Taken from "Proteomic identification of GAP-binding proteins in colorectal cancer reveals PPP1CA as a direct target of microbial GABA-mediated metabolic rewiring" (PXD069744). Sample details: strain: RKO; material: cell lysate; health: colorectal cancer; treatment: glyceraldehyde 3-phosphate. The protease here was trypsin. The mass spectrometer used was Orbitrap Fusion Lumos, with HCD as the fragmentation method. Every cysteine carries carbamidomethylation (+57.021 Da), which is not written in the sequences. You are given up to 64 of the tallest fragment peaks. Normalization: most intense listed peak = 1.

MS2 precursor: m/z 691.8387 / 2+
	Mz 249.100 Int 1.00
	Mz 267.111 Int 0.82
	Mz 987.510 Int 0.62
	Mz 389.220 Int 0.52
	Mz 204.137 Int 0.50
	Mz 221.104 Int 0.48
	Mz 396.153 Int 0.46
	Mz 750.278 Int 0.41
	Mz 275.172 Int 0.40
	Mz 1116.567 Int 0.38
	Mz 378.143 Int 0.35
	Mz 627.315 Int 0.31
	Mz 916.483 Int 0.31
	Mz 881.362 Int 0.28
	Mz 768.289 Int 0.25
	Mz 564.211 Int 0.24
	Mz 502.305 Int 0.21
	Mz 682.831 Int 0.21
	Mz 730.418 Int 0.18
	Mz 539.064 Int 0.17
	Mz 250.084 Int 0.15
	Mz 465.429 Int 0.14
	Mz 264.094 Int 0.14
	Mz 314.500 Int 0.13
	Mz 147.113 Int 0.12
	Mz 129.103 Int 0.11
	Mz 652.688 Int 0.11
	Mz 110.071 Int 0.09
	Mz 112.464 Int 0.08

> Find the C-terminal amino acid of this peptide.
Lysine (K)

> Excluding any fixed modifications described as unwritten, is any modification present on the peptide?
Yes, namely deamidation on Q1.

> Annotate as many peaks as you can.
147.113 (y1) | 204.137 (y2) | 275.172 (y3) | 389.220 (y4) | 502.305 (y5) | 730.418 (y7) | 916.483 (y9) | 987.510 (y10) | 1116.567 (y11) | 627.315 (y12^2+) | 267.111 (b2) | 396.153 (b3) | 768.289 (b7) | 881.362 (b8) | 129.103 (y1-H2O) | 249.100 (b2-H2O) | 250.084 (b2-NH3) | 378.143 (b3-H2O) | 564.211 (b5-H2O) | 750.278 (b7-H2O) | 682.831 (precursor-H2O^2+) | 110.071 (imm. H)

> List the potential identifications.
Q(+0.98)HEADADLINAGK, almost certain, 99%

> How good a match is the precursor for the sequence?
Against the calculated m/z of 691.8310, the error is +11.2 ppm.

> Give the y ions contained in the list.
y1, y2, y3, y4, y5, y7, y9, y10, y11 and y12.